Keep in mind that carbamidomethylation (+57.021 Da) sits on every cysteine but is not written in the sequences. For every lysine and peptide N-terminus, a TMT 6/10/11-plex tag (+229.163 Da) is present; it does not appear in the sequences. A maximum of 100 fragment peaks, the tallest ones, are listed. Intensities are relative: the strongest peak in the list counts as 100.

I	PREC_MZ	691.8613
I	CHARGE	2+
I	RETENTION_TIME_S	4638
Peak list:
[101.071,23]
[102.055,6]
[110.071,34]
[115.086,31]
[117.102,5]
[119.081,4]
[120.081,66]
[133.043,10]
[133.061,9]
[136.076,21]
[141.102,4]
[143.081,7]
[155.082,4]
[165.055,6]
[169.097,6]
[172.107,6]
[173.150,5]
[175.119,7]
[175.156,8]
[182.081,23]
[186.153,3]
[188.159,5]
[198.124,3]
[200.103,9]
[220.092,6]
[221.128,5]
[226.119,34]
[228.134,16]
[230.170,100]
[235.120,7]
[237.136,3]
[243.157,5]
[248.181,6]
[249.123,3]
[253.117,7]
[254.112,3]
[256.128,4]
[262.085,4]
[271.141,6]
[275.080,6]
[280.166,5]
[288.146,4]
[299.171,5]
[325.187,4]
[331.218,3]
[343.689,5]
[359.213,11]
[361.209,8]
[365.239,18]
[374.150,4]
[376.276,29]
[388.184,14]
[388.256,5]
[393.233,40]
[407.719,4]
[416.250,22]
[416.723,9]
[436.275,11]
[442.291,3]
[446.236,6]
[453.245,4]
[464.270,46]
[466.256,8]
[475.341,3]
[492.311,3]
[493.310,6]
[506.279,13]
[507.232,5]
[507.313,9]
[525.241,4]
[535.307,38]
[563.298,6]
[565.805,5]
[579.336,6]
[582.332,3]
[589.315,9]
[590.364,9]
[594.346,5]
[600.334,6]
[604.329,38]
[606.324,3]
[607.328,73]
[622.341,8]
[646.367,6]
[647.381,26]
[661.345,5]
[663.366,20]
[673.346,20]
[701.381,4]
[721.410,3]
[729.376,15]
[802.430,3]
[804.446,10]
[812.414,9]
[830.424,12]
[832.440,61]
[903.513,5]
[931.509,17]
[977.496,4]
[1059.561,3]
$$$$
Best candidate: EFTPQVQAAY
Estimated confidence: 99%
Modified residues: only the fixed ones | Error: -0.0 ppm | Cleavages seen: 8 of 9 | Observed mass: 1381.708 Da | Termini: one end was not made by the enzyme
Interpreted peaks: 182.081 is y1; 253.117 is y2; 359.213 is b1; 506.279 is b2; 607.328 is b3; 832.440 is b5; 931.509 is b6; 1059.561 is b7; 589.315 is b3-H2O; 331.218 is a1; 579.336 is a3; 804.446 is a5; 903.513 is a6; 271.141 is int(QAA); 299.171 is int(VQA); 325.187 is int(PQV); 453.245 is int(PQVQ); 101.071 is immonium Q; 102.055 is immonium E; 120.081 is immonium F; 136.076 is immonium Y; 230.170 is whole tag

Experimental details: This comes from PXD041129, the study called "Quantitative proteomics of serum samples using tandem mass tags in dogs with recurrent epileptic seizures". The sample originates from Canis lupus. Experimental condition: material: serum. Enzymatic digestion was performed using trypsin. Spectra were acquired on Q Exactive.